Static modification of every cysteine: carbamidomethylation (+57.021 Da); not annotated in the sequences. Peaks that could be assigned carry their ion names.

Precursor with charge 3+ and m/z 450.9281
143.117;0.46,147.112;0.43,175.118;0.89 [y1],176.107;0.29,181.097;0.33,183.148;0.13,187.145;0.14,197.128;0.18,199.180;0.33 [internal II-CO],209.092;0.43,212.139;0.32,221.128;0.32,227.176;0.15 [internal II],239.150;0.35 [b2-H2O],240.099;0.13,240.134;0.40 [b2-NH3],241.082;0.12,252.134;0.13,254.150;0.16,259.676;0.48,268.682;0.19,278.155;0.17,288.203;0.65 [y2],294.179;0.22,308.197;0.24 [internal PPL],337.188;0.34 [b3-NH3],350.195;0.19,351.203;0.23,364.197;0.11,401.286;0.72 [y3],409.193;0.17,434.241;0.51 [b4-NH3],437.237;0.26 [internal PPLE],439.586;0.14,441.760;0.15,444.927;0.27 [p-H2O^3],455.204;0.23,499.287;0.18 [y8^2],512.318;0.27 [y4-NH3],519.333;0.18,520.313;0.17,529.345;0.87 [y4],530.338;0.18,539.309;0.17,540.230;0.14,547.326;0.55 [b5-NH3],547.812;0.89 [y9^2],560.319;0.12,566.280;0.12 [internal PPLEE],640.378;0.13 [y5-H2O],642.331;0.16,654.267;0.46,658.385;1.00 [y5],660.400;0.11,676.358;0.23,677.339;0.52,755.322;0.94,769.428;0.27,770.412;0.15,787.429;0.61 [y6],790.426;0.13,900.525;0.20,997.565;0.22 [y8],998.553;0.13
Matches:
1) QKPPLEEQIIR [near certain, 99%]
Modifications: none; Molecular formula: C60H103N17O18; Mass error: -3.1 ppm; Intensity explained: 50%; Residues the ladder does not order: Q1-K2, P4-L5

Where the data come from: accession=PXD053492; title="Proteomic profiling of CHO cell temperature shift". Organism: Cricetulus griseus. Conditions of this sample: strain: CHO-K1 (monoclonal antibody producing); material: cells; medium: SFM-II; treatment: 37 °C (no shift). Protease: trypsin. Data were collected with HCD fragmentation on Orbitrap Eclipse.